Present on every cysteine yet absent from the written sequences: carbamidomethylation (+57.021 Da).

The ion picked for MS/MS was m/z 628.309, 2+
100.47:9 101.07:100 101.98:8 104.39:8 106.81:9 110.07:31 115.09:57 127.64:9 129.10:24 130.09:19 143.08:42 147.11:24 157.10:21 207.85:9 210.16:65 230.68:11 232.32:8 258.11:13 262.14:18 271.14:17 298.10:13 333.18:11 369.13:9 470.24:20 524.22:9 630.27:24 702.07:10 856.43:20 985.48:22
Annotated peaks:
y1 +K 147.11
y2 +D 262.14
y3 +A 333.18
y4 +H 470.24
y5 +C 630.27
y7 +LI 856.43
y8 +E 985.48
b2 +AA 143.08
b3 +Q 271.14
y1-H2O 129.10
y1-NH3 130.09
a2 115.09
int(QE) 258.11
int(CH) 298.10
Q immonium 101.07
H immonium 110.07
Proposed sequence: AAQELICHADK
Assignment confidence: firm
Calculated mass: 1254.6027 Da
Matched intensity: 72%
Bonds covered: 8 of 10
Protein: UPF0434 protein H16_A0605 (H16_A0605, Q0KE18)
Neutral mass: 1254.603 Da
Stretches of unproven order: none

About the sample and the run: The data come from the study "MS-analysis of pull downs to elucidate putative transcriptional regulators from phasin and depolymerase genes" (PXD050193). Taxon: Cupriavidus necator H16. Sample conditions: strain: Re2058/pCB113 (derived from H16); material: promoter pull-down eluate from crude protein extract; medium: mineral salts medium with canola oil and urea; treatment: promoter DNA pull-down. Protease for the digest: trypsin. MS instrument: Q Exactive HF. Processing: isotope clusters collapsed and converted to charge 1; other peaks left as measured.